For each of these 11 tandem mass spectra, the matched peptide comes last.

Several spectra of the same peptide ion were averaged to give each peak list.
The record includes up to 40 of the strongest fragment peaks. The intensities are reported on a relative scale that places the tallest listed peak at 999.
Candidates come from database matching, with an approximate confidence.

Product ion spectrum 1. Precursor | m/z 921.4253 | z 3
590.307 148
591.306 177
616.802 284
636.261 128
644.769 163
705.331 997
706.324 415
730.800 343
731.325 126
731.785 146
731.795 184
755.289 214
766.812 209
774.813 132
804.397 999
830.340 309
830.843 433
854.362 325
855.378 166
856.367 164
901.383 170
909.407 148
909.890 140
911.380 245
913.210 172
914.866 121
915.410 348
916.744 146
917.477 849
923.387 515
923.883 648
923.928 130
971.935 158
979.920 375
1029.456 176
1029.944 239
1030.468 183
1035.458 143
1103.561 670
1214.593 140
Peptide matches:
1. KGGDM(ox)SYVGFTEDGAQWLVDNTDIK [0.90]
Modified residues: oxidation on M5 | Bond coverage: 10 of 24
Annotated peaks:
590.307 148 y5
591.306 177 unknown
616.802 284 unknown
636.261 128 b12-NH3++
644.769 163 b12++
705.331 997 y6
706.324 415 y6 iso1
730.800 343 b14++
731.325 126 unknown
731.785 146 unknown
731.795 184 unknown
755.289 214 b7
766.812 209 unknown
774.813 132 unknown
804.397 999 y7
830.340 309 b16++
830.843 433 b16++ iso1
854.362 325 b8
855.378 166 b8 iso1
856.367 164 b8 iso2
901.383 170 unknown
909.407 148 unknown
909.890 140 unknown
911.380 245 b9
913.210 172 unknown
914.866 121 b17-NH3++
915.410 348 precursor-H2O+++
916.744 146 unknown
917.477 849 y8
923.387 515 b17++
923.883 648 b17++ iso1
923.928 130 unknown
971.935 158 unknown
979.920 375 b18++
1029.456 176 b19++
1029.944 239 b19++ iso1
1030.468 183 unknown
1035.458 143 unknown
1103.561 670 y9
1214.593 140 y10-NH3

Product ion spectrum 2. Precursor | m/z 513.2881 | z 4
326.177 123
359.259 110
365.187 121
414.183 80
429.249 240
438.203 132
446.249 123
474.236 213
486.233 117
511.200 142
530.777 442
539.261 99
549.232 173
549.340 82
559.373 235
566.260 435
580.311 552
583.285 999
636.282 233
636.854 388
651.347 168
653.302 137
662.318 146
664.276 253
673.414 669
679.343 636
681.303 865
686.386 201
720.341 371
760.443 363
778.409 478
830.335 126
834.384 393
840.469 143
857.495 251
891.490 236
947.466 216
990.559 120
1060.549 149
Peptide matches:
1. KGDHAGIVLVLLNHPSHSR [0.99]
Modified residues: none | Bond coverage: 11 of 18
Annotated peaks:
326.177 123 unknown
359.259 110 unknown
365.187 121 int(LNH)
414.183 80 unknown
429.249 240 unknown
438.203 132 b4
446.249 123 b9++
474.236 213 y8++
486.233 117 y4
511.200 142 unknown
530.777 442 y9++
539.261 99 unknown
549.232 173 b6-NH3
549.340 82 unknown
559.373 235 unknown
566.260 435 b6
580.311 552 y10++
583.285 999 y5
636.282 233 unknown
636.854 388 y11++
651.347 168 a7
653.302 137 unknown
662.318 146 b7-NH3
664.276 253 unknown
673.414 669 unknown
679.343 636 b7
681.303 865 unknown
686.386 201 y12++
720.341 371 y6
760.443 363 unknown
778.409 478 b8
830.335 126 unknown
834.384 393 y7
840.469 143 unknown
857.495 251 unknown
891.490 236 b9
947.466 216 y8
990.559 120 b10
1060.549 149 y9

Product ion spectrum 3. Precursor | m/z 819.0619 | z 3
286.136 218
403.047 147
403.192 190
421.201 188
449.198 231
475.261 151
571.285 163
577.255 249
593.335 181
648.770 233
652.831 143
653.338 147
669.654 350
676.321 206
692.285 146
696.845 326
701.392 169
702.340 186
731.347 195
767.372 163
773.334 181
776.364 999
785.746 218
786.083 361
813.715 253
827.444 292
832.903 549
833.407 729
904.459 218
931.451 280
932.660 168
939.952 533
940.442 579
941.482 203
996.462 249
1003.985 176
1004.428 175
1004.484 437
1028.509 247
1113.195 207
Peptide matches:
1. LDGYQDVLC(cam)SYISNPHTAFVR [0.99]
Modified residues: carbamidomethylation on C9 | Bond coverage: 11 of 20
Annotated peaks:
286.136 218 b3
403.047 147 unknown
403.192 190 unknown
421.201 188 a4
449.198 231 b4
475.261 151 y4-NH3
571.285 163 unknown
577.255 249 b5
593.335 181 y5
648.770 233 unknown
652.831 143 y11++
653.338 147 int(PHTAFV)
669.654 350 unknown
676.321 206 unknown
692.285 146 b6
696.845 326 unknown
701.392 169 unknown
702.340 186 unknown
731.347 195 unknown
767.372 163 unknown
773.334 181 b7-H2O
776.364 999 y13++
785.746 218 unknown
786.083 361 unknown
813.715 253 unknown
827.444 292 y7
832.903 549 y14++
833.407 729 y14++ iso1
904.459 218 unknown
931.451 280 unknown
932.660 168 unknown
939.952 533 y16++
940.442 579 y16++ iso1
941.482 203 y8
996.462 249 unknown
1003.985 176 y17++
1004.428 175 unknown
1004.484 437 unknown
1028.509 247 y9
1113.195 207 unknown

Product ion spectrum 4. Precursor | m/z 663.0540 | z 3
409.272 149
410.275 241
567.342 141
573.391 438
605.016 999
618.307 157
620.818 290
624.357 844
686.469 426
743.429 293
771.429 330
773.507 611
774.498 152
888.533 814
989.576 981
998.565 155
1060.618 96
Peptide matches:
1. GVPVVIASGFATDSIITVLK [0.90]
Modified residues: none | Bond coverage: 6 of 19
Annotated peaks:
409.272 149 int(PVVI)
410.275 241 unknown
567.342 141 int(PVVIAS)
573.391 438 y5
605.016 999 unknown
618.307 157 unknown
620.818 290 unknown
624.357 844 unknown
686.469 426 y6
743.429 293 unknown
771.429 330 unknown
773.507 611 y7
774.498 152 y7 iso1
888.533 814 y8
989.576 981 y9
998.565 155 b11
1060.618 96 y10

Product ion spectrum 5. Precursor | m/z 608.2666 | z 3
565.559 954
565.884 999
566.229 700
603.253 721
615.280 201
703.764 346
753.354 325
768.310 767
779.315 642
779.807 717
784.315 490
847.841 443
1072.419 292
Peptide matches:
1. KHGYEHETGHQDDNR [0.90]
Modified residues: none | Bond coverage: 4 of 14
Annotated peaks:
565.559 954 unknown
565.884 999 unknown
566.229 700 unknown
603.253 721 unknown
615.280 201 b5
703.764 346 unknown
753.354 325 unknown
768.310 767 unknown
779.315 642 y13++
779.807 717 y13++ iso1
784.315 490 y6
847.841 443 y14++
1072.419 292 unknown

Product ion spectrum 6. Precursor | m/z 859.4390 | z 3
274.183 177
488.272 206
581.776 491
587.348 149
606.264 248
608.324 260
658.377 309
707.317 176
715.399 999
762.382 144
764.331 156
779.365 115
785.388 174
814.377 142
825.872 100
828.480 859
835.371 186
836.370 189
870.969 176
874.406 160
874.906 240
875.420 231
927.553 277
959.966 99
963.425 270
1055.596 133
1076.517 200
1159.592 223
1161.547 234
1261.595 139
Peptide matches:
1. ITDEFTGAGAIGQ(deam)VC(cam)QVIGAVVDVR [0.90]
2. ITDEFTGAGAIGQVC(cam)Q(deam)VIGAVVDVR [0.05]
Localization is not certain.
Modified residues: deamidation on Q13 and carbamidomethylation on C15 | Bond coverage: 15 of 24 | Protein: ATP synthase subunit beta, mitochondrial (ATPB, P19023) | Location: 72-96 | Organism: Zea mays
Annotated peaks, taking the likeliest candidate:
274.183 177 y2
488.272 206 y4
581.776 491 unknown
587.348 149 y5
606.264 248 b5
608.324 260 y11++
658.377 309 y6
707.317 176 b6
715.399 999 y7
762.382 144 unknown
764.331 156 b7
779.365 115 unknown
785.388 174 unknown
814.377 142 unknown
825.872 100 unknown
828.480 859 y8
835.371 186 b8
836.370 189 b8 iso1
870.969 176 unknown
874.406 160 unknown
874.906 240 unknown
875.420 231 unknown
927.553 277 y9
959.966 99 unknown
963.425 270 b10
1055.596 133 y10
1076.517 200 b11
1159.592 223 unknown
1161.547 234 unknown
1261.595 139 unknown

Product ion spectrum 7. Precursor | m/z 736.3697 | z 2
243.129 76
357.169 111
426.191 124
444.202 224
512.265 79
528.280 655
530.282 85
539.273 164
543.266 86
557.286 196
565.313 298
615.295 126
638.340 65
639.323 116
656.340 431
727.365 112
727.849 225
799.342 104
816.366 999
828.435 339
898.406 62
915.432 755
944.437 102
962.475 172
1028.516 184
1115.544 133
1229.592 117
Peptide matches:
1. LENSLVC(cam)QPQQR [0.99]
Modified residues: carbamidomethylation on C7 | Bond coverage: 6 of 11
Annotated peaks:
243.129 76 b2
357.169 111 b3
426.191 124 b4-H2O
444.202 224 b4
512.265 79 unknown
528.280 655 y4
530.282 85 unknown
539.273 164 b5-H2O
543.266 86 unknown
557.286 196 b5
565.313 298 unknown
615.295 126 y10++
638.340 65 b6-H2O
639.323 116 b6-NH3
656.340 431 unknown
727.365 112 unknown
727.849 225 precursor-NH3++
799.342 104 b7-NH3
816.366 999 b7
828.435 339 unknown
898.406 62 y7-NH3
915.432 755 y7
944.437 102 b8
962.475 172 unknown
1028.516 184 y8
1115.544 133 y9
1229.592 117 y10

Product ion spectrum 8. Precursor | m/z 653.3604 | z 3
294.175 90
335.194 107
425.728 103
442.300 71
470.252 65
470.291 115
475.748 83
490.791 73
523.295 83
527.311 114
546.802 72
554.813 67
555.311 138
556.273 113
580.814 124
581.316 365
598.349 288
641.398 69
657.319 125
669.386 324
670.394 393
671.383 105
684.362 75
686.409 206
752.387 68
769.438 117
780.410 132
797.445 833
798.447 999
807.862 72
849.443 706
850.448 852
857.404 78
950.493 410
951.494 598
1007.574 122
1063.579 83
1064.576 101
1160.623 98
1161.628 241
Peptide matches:
1. KDLIGAAQ(deam)PITPVMLDFK [0.99]
Modified residues: deamidation on Q8 | Bond coverage: 10 of 17
Annotated peaks:
294.175 90 y2
335.194 107 b7++
425.728 103 unknown
442.300 71 a4
470.252 65 unknown
470.291 115 b4
475.748 83 y8++
490.791 73 unknown
523.295 83 unknown
527.311 114 b5
546.802 72 b11-NH3++
554.813 67 unknown
555.311 138 b11++
556.273 113 int(PVMLD)
580.814 124 y10++
581.316 365 b6-NH3
598.349 288 b6
641.398 69 a7
657.319 125 unknown
669.386 324 b7
670.394 393 unknown
671.383 105 unknown
684.362 75 unknown
686.409 206 unknown
752.387 68 y6
769.438 117 unknown
780.410 132 b8-H2O
797.445 833 unknown
798.447 999 unknown
807.862 72 unknown
849.443 706 y7
850.448 852 unknown
857.404 78 unknown
950.493 410 y8
951.494 598 unknown
1007.574 122 unknown
1063.579 83 y9
1064.576 101 y9 iso1
1160.623 98 y10
1161.628 241 unknown

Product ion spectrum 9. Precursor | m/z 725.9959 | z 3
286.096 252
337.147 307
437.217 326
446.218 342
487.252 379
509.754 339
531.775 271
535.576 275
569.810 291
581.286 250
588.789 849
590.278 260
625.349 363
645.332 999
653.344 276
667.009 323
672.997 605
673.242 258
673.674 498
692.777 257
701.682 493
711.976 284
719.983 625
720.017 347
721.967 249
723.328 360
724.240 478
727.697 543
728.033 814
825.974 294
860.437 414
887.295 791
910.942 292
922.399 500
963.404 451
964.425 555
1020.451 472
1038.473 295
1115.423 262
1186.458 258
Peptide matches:
1. HLMTGLHTVADIYC(cam)NDC(cam)R [0.90]
Modified residues: carbamidomethylation on C14 and carbamidomethylation on C17 | Bond coverage: 8 of 17
Annotated peaks:
286.096 252 unknown
337.147 307 unknown
437.217 326 b8-H2O++
446.218 342 b8++
487.252 379 unknown
509.754 339 unknown
531.775 271 unknown
535.576 275 unknown
569.810 291 unknown
581.286 250 unknown
588.789 849 b11++
590.278 260 unknown
625.349 363 a6
645.332 999 b12++
653.344 276 b6
667.009 323 unknown
672.997 605 unknown
673.242 258 unknown
673.674 498 unknown
692.777 257 unknown
701.682 493 unknown
711.976 284 unknown
719.983 625 precursor-H2O+++
720.017 347 unknown
721.967 249 unknown
723.328 360 unknown
724.240 478 y5
727.697 543 unknown
728.033 814 unknown
825.974 294 unknown
860.437 414 unknown
887.295 791 y6
910.942 292 unknown
922.399 500 unknown
963.404 451 y16++
964.425 555 unknown
1020.451 472 unknown
1038.473 295 unknown
1115.423 262 y8
1186.458 258 y9

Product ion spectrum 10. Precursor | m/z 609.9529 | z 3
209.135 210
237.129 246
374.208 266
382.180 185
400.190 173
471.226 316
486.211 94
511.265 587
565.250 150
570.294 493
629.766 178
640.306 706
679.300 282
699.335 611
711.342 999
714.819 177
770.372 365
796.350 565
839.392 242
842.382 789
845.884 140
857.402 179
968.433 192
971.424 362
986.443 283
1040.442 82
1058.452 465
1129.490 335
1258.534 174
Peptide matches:
1. HVYAVEASEMAEHAQR [0.99]
Modified residues: none | Bond coverage: 13 of 15
Annotated peaks:
209.135 210 a2
237.129 246 b2
374.208 266 y3
382.180 185 b3-H2O
400.190 173 b3
471.226 316 b4
486.211 94 y8++
511.265 587 y4
565.250 150 y10++
570.294 493 b5
629.766 178 y11++
640.306 706 y5
679.300 282 y12++
699.335 611 b6
711.342 999 y6
714.819 177 y13++
770.372 365 b7
796.350 565 y14++
839.392 242 b8-H2O
842.382 789 y7
845.884 140 y15++
857.402 179 b8
968.433 192 b9-H2O
971.424 362 y8
986.443 283 b9
1040.442 82 y9-H2O
1058.452 465 y9
1129.490 335 y10
1258.534 174 y11

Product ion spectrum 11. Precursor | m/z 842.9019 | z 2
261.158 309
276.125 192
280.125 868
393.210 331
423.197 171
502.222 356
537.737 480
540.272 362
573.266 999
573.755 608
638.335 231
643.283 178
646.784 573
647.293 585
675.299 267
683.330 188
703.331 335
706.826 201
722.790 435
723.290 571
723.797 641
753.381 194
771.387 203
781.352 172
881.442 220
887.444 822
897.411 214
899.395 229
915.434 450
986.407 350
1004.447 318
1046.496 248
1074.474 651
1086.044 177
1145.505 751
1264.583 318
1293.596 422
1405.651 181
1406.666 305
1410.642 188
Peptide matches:
1. LFNGNEEQAAAFLFGG [0.99]
Modified residues: none | Bond coverage: 8 of 15
Annotated peaks:
261.158 309 b2
276.125 192 unknown
280.125 868 y3
393.210 331 y4
423.197 171 unknown
502.222 356 unknown
537.737 480 unknown
540.272 362 y5
573.266 999 unknown
573.755 608 unknown
638.335 231 unknown
643.283 178 unknown
646.784 573 unknown
647.293 585 unknown
675.299 267 b6
683.330 188 unknown
703.331 335 unknown
706.826 201 unknown
722.790 435 unknown
723.290 571 unknown
723.797 641 unknown
753.381 194 y8
771.387 203 unknown
781.352 172 unknown
881.442 220 y9
887.444 822 unknown
897.411 214 unknown
899.395 229 unknown
915.434 450 unknown
986.407 350 b9-NH3
1004.447 318 unknown
1046.496 248 unknown
1074.474 651 b10
1086.044 177 unknown
1145.505 751 b11
1264.583 318 unknown
1293.596 422 unknown
1405.651 181 b13
1406.666 305 b13 iso1
1410.642 188 unknown

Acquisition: The biological source of the sample is Zea mays. MS2 fragmentation method: CID.